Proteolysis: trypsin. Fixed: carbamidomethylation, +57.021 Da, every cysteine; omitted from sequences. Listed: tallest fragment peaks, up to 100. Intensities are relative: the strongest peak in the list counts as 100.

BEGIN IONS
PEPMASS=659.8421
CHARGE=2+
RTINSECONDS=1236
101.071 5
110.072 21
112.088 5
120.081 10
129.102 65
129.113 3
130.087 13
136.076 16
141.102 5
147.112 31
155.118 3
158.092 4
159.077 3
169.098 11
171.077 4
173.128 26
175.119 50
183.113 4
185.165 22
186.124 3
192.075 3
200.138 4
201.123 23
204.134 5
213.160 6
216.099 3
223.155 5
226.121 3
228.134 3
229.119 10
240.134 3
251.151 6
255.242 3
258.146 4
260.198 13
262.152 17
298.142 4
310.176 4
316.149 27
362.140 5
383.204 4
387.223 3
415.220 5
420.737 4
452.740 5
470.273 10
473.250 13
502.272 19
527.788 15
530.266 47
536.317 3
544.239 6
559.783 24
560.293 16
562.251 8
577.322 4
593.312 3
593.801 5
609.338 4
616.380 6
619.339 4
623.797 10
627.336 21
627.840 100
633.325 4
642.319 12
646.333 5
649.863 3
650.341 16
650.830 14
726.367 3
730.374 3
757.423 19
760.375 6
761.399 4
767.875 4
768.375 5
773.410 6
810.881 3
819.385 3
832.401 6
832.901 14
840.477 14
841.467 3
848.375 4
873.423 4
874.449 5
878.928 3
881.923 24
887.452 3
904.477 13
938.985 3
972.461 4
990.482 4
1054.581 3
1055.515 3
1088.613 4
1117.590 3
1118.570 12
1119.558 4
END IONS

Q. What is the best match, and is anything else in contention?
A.
* TVDVM[Oxidation]VKGPGSGR [near certain, 99%]

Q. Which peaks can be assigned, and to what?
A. 112.088 imm. R-NH3; 129.113 imm. R; 158.092 y1-NH3; 173.128 a2; 175.119 y1; 183.113 b2-H2O; 201.123 b2; 298.142 b3-H2O; 316.149 b3; 362.140 int(DVM[Oxidation]); 387.223 a4; 415.220 b4; 420.737 y9-CH4SO^2; 452.740 y9^2; 470.273 y10-CH4SO^2; 473.250 y5; 502.272 y10^2; 527.788 y11-CH4SO^2; 530.266 y6; 544.239 b5-H2O; 559.783 y11^2; 562.251 b5; 627.840 prec-CH4SO^2; 650.830 prec-H2O^2; 757.423 y8; 887.452 y9-NH3; 904.477 y9; 1118.570 y11